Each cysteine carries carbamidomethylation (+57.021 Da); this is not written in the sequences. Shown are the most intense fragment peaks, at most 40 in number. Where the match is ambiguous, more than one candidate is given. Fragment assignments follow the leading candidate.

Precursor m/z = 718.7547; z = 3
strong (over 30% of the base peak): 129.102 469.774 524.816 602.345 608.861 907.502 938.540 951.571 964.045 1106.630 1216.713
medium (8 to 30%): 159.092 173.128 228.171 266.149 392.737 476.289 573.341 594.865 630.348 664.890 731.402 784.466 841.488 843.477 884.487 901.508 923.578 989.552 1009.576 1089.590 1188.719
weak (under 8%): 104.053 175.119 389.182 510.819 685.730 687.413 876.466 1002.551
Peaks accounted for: 175.12 = y1+, 687.41 = y6+, 784.47 = y7+, 392.74 = y7++, 841.49 = y8+, 938.54 = y9+, 469.77 = y9++, 1009.58 = y10+, 1106.63 = y11+, 602.35 = y12++, 843.48 = y17++, 907.50 = y18++, 964.05 = y19++, 685.73 = y20+++, 228.17 = b2+, 951.57 = b9+, 476.29 = b9++, 524.82 = b10++, 573.34 = b11++, 1216.71 = b12+, 608.86 = b12++, 923.58 = a9+, 1188.72 = a12+, 266.15 = int. APP
Candidate peptides:
- VKLQSRPAAPPAPGPGQLTLR (prob. 99%)
PTMs: none | Monoisotopic mass: 2153.2433 Da | Error: -0.5 ppm | Share of listed intensity explained: 79% | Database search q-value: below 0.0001 | Protein: Synaptic vesicle membrane protein VAT-1 homolog (VAT1, Q99536) | Residues: 62-82 | Precursor neutral mass: 2153.242 Da | Stretches of unproven order: S5-A9, G16-L20
Further peaks fit a co-eluting peptide: DTMSTGLTGAANVAK [z=2] - 731.40 = y8+, 901.51 = y10+, 1002.55 = y11+, 1089.59 = y12+

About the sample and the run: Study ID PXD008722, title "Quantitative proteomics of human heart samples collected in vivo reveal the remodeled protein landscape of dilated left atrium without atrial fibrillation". Taxon: Homo sapiens. Experimental condition: material: right atrium biopsy; clinical group: mitral valve regurgitation; fraction: 5. For digestion, trypsin was used. Spectra were recorded on Q Exactive using HCD fragmentation.